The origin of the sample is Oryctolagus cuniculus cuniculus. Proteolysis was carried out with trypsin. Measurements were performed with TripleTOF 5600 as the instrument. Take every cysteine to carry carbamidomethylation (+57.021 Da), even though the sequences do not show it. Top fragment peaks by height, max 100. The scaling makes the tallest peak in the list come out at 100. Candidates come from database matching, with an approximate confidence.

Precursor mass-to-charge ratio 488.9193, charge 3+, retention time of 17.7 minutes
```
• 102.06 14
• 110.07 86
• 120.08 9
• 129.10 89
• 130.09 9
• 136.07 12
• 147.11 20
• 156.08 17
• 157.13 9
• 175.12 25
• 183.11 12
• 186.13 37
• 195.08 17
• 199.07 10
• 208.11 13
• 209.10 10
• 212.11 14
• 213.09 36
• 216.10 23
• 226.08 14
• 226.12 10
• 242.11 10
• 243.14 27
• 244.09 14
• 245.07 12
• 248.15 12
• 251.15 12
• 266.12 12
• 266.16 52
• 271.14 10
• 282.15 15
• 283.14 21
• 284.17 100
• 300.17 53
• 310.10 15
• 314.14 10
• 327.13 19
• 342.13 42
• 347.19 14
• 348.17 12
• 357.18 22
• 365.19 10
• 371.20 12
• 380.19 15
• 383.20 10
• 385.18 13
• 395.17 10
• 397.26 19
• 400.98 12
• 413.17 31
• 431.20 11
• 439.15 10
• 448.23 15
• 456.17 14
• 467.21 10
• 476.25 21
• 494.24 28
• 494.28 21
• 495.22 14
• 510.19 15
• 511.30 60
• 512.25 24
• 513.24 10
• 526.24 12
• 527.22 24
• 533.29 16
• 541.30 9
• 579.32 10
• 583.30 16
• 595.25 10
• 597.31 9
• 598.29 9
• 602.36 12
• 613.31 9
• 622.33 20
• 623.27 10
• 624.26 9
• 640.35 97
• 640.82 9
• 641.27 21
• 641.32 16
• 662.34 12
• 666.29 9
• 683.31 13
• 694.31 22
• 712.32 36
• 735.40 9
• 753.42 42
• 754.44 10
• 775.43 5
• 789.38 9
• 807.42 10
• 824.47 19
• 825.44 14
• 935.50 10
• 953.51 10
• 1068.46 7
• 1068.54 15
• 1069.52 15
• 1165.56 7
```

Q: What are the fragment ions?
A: y1 +K at 147.11, y2 +H at 284.17, y3 +I at 397.26, y4 +N at 511.30, y5 +E at 640.35, y6 +L at 753.42, y7 +A at 824.47, y8 +E at 953.51, y9 +D at 1068.54, y10^2 +P at 583.30, b2 +GK at 186.13, b3 +N at 300.17, b5 +PD at 512.25, b7 +EA at 712.32, y1-18 at 129.10, y2-18 at 266.16, y4-17 at 494.28, y5-18 at 622.33, y8-18 at 935.50, b3-18 at 282.15, b3-17 at 283.14, b4-17 at 380.19, b5-18 at 494.24, b5-17 at 495.22, b6-18 at 623.27, b6-17 at 624.26, b7-18 at 694.31, b8-18 at 807.42, b10-17^2 at 526.24, internal-PD at 213.09, internal-EN-28 at 216.10, internal-EN at 244.09, internal-IH at 251.15, internal-NPD at 327.13, internal-LEN at 357.18, internal-NPDE at 456.17, imm. E at 102.06, imm. H at 110.07

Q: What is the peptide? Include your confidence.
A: GKNPDEALENIHK, high, 99%

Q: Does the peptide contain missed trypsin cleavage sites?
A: 1, located after K2.

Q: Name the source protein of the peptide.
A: Tubulin polymerization promoting protein family member 2 (TPPP2, G1SSD3), residues 84 to 96.

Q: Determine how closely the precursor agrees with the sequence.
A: m/z (calc) = 488.9196; error = -0.5 ppm.